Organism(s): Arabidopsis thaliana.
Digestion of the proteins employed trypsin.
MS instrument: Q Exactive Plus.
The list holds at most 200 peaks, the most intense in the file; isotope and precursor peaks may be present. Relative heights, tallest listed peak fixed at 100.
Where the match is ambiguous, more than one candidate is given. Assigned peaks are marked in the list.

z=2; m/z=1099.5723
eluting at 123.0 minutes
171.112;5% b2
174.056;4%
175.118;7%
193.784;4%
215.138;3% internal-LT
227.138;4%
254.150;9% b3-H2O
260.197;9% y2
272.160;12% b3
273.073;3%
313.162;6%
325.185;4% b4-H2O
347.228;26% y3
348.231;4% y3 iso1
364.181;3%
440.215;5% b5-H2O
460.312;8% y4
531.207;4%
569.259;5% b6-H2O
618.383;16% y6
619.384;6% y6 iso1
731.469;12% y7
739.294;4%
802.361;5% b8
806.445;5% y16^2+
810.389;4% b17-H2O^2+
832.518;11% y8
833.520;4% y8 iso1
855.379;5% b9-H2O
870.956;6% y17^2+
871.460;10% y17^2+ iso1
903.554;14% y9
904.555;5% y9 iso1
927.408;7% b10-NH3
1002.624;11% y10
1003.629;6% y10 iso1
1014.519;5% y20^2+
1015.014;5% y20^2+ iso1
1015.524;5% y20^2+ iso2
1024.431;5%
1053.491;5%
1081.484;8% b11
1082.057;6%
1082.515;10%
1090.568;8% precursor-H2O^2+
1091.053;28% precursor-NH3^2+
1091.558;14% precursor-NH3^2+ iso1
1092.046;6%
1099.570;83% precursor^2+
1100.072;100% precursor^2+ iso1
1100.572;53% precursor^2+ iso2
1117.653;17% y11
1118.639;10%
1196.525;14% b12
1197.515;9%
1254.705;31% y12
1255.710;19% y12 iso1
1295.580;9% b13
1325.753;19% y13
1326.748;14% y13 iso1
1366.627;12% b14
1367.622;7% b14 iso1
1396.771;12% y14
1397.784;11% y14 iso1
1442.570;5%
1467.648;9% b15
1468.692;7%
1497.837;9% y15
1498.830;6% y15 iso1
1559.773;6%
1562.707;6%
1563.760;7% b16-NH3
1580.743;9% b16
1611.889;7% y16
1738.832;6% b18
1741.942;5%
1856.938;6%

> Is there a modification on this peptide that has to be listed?
Nope.

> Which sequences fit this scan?
GLTADENTAAHDVATLGTISLK
Chance of being right: 99%
Competing matches: none found

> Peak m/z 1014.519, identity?
That's y20^2+ at m/z 1014.519, in other words the last 20 residues (TADENTAAHDVATLGTISLK), charge 2+.